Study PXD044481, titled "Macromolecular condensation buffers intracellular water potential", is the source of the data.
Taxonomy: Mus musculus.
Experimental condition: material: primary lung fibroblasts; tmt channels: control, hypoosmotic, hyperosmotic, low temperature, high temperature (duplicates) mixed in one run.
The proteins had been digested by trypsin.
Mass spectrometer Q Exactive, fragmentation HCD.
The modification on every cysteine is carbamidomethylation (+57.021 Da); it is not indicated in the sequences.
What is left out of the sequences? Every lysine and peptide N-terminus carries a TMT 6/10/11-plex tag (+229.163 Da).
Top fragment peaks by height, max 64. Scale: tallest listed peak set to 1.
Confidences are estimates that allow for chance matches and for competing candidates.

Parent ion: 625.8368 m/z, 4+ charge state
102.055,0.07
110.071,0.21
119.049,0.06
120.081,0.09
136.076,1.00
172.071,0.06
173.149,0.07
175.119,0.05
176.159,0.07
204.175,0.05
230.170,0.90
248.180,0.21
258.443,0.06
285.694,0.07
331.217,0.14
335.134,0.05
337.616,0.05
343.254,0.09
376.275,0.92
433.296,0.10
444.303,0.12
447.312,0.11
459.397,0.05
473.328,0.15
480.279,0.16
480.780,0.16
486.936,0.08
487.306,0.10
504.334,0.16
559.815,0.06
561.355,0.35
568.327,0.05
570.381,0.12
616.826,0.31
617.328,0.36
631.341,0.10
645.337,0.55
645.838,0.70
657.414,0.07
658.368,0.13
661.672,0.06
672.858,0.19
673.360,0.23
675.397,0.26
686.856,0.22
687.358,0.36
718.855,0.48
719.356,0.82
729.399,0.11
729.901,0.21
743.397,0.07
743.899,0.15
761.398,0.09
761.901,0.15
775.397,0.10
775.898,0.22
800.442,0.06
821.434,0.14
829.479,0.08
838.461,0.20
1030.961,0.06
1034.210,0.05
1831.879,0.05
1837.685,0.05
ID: ITFRPDSADGM(ox)LLYNGQK - 99%
PTMs: oxidation on M11
Formula: C105[13C]8H180N26[15N]2O33S
Calculated mass: 2499.3197 Da
Mass error: -0.7 ppm
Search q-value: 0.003
Protein match: Basement membrane-specific heparan sulfate proteoglycan core protein (Hspg2, Q05793)
Taxon: Mus musculus
Order taken from the database: F3-D6, S7-D9
Identified fragments: 120.081 = immonium F | 136.076 = immonium Y | 172.071 = int. NG | 230.170 = tag ion | 335.134 = int. YNG | 343.254 = b1 | 376.275 = y1 | 444.303 = b2 | 480.279 = b6²⁺ | 480.780 = b6²⁺ isotope | 487.306 = y2-NH3 | 504.334 = y2 | 561.355 = y3 | 616.826 = b9²⁺ | 617.328 = b9²⁺ isotope | 645.337 = b10²⁺ | 645.838 = b10²⁺ isotope | 658.368 = y4-NH3 | 675.397 = y4 | 718.855 = b11²⁺ | 719.356 = b11²⁺ isotope | 775.397 = b12²⁺ | 821.434 = y5-NH3 | 838.461 = y5